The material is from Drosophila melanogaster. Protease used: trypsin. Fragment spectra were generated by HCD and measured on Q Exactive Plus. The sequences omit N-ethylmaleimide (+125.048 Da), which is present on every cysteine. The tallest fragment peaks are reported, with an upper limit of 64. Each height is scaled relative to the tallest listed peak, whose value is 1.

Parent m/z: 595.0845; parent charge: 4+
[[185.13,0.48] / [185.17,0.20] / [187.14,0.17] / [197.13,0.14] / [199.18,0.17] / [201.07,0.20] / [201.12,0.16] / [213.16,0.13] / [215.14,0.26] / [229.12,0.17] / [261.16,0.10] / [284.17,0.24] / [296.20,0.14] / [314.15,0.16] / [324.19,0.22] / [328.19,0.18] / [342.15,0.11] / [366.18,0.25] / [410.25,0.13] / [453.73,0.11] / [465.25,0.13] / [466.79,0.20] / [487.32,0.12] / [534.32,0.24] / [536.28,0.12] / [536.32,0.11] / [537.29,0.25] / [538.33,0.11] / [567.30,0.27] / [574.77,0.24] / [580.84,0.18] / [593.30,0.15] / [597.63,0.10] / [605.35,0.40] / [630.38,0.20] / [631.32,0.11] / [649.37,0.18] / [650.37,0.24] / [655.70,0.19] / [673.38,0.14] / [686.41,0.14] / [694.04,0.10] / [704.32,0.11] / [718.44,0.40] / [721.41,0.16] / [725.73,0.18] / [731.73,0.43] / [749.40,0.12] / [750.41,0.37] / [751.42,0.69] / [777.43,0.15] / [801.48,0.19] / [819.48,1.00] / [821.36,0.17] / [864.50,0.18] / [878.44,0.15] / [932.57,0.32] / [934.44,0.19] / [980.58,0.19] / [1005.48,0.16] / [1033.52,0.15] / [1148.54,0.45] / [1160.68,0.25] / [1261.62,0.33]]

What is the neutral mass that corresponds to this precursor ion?
From (m/z − 1.00728) × 4 we get 2376.309 Da.

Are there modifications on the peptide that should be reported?
No, there is none to report.

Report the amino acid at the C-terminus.
Lysine (K).

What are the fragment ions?
185.13 [b2+], 284.17 [y2+], 328.19 [internal-LVD], 366.18 [internal-IDH], 410.25 [y7++], 465.25 [internal-IDHV], 466.79 [y8++], 534.32 [y4+], 580.84 [y10++], 605.35 [y5+], 630.38 [y11++], 649.37 [b6+], 655.70 [y16+++], 694.04 [y17+++], 718.44 [y6+], 731.73 [y18+++], 777.43 [b7+], 801.48 [y7-H2O+], 819.48 [y7+], 932.57 [y8+], 1005.48 [b8+], 1160.68 [y10+]

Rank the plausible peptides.
ALIDHVQCLVDLITLAHLHK
Probability: 99%

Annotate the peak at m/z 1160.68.
That's y10+ at m/z 1160.68, in other words the last 10 residues (DLITLAHLHK), charge 1+.

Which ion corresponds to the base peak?
The peak at m/z 819.48 is assigned to y7+, which represents the last 7 residues (TLAHLHK), charge 1+.